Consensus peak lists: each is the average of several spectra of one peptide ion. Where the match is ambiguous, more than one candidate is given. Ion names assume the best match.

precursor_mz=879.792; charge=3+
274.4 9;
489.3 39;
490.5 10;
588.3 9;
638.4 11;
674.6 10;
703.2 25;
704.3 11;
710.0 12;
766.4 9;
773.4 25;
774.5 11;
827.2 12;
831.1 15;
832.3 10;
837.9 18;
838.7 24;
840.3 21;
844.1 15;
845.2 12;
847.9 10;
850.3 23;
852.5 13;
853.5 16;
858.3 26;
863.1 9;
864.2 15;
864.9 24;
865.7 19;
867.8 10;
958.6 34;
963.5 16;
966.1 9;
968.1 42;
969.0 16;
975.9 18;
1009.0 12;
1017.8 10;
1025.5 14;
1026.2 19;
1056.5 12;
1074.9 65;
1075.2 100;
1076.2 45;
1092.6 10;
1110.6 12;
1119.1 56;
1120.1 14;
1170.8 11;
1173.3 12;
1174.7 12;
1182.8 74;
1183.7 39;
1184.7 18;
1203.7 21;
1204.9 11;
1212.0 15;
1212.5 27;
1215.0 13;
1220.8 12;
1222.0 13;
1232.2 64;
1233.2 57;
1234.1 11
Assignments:
ion	m/z
y4	489.3
y5	588.3
b12²⁺	638.4
y6	703.2
y6+i	704.3
b15²⁺	773.4
b16²⁺	837.9
y7	850.3
y8	963.5
b18²⁺	968.1
b19²⁺	1025.5
b20²⁺	1075.2
y9	1092.6
b22²⁺	1182.8
y22²⁺	1215.0
b23²⁺	1232.2
Peptide matches:
- AHHGMVIVPIGYAAQELFDVSQVR - near certain
Modified residues: none; Elemental formula: C119H185N33O33S; Calculated mass: 2636.3533 Da; Share of listed intensity explained: 36%; Species: Escherichia coli

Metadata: Organism: Escherichia coli. Fragmentation type: CID. MS2 resolution: low (0.5 m/z tolerance).